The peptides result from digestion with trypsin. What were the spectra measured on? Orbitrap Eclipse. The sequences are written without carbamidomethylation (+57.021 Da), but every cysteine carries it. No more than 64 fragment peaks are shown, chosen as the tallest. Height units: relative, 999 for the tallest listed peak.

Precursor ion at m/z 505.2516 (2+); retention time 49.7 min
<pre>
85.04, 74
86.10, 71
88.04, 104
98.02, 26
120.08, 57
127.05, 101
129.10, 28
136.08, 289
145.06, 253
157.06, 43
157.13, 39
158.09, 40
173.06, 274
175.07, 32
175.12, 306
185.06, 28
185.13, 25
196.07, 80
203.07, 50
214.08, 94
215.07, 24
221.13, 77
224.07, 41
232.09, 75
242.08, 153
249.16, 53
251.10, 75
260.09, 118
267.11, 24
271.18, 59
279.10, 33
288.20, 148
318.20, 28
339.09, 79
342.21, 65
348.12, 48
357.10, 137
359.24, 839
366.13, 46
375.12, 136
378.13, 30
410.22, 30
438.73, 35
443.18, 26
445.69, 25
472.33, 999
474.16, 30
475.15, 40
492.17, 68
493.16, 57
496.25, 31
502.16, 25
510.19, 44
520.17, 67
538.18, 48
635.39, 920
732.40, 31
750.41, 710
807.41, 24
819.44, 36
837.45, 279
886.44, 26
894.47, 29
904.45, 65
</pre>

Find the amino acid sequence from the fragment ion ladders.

From precursor m/z 505.2516 and charge 2+, the neutral mass comes to 1008.489 Da.

Reading the y ions from the C-terminus, with water plus a proton (19.018) as the start:
y1 175.12: +156.10 = R
y2 288.20: +113.08 = L/I
y3 359.24: +71.04 = A
y4 472.33: +113.09 = L/I
y5 635.39: +163.06 = Y
y6 750.41: +115.02 = D
y7 837.45: +87.04 = S
y8 894.47: +57.02 = G
Step from the last y ion to MH+: 115.03 = D

Reading the b ions from the N-terminus, with a proton (1.007) as the start:
b2 173.06: +172.05 = a gap, perhaps D + G
b3 260.09: +87.03 = S
b4 375.12: +115.03 = D
b5 538.18: +163.06 = Y

The spectrum matches DGSDYIALR, whose calculated mass is 1008.488 Da. These steps cannot tell L from I.

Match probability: 0.99
Annotated peaks: 472.33: y4+, 635.39: y5+, 359.24: y3+, 750.41: y6+, 175.12: y1+, 136.08: immonium Y, 837.45: y7+, 173.06: b2+, 145.06: a2+, 242.08: b3-H2O+, 288.20: y2+, 357.10: b4-H2O+, 375.12: b4+, 260.09: b3+, 88.04: a1+, 251.10: int(DY-CO), 232.09: a3+, 86.10: immonium L/I, 520.17: b5-H2O+, 342.21: y3-NH3+, 271.18: y2-NH3+, 203.07: int(SD), 538.18: b5+, 348.12: int(SDY-H2O), 366.13: int(SDY), 510.19: a5+, 158.09: y1-NH3+, 157.13: int(IA-CO), 819.44: y7-H2O+, 438.73: y8-H2O++, 279.10: int(DY), 175.07: int(SD-CO), 496.25: p-H2O++, 732.40: y6-H2O+, 410.22: y7-H2O++, 894.47: y8+, 318.20: y5++, 185.06: int(SD-H2O), 185.13: int(IA)